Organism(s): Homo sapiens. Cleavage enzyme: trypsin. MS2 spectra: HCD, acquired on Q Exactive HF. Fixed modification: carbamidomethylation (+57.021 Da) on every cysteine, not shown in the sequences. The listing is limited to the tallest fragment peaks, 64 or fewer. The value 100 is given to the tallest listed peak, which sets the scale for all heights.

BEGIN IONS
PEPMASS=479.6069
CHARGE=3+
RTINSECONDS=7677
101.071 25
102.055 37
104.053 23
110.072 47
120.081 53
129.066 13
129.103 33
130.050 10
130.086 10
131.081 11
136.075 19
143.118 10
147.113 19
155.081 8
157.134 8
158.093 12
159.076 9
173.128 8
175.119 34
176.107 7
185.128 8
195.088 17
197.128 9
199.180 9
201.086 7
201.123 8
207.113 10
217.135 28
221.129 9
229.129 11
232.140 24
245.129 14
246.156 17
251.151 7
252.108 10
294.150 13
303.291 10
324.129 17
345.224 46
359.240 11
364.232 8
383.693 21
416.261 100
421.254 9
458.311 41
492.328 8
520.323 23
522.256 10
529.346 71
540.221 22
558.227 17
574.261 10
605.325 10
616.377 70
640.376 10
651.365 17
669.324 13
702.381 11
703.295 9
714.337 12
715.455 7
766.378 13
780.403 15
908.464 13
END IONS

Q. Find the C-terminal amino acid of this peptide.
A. It is arginine (R).

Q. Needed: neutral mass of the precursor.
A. A neutral mass of 1435.799 Da follows from (m/z − 1.00728) × 3.

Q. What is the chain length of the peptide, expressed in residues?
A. The peptide has 13 residues.

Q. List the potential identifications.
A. LLHGVMEQLGIAR
Confidence in the match: very high, 99%
Alternatives: none in contention

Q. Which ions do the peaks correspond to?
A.
Imm-Q	101.071
Imm-E	102.055
Imm-M	104.053
Imm-H	110.072
y1-NH3	158.093
y1	175.119
a2	199.180
y2-NH3	229.129
y2	246.156
y3	359.240
b3	364.232
y4	416.261
b4	421.254
a5	492.328
b5	520.323
y5	529.346
y6-NH3	640.376
b6	651.365
b7	780.403
b8	908.464

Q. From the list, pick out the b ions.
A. b3, b4, b5, b6, b7 and b8.

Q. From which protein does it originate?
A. Neuroendocrine protein 7B2 (SCG5, P05408), residues 43 to 55.

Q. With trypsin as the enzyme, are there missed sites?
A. No missed cleavages.

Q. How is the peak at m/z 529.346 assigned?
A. The peak at m/z 529.346 is y5: the last 5 residues (LGIAR), charge 1+.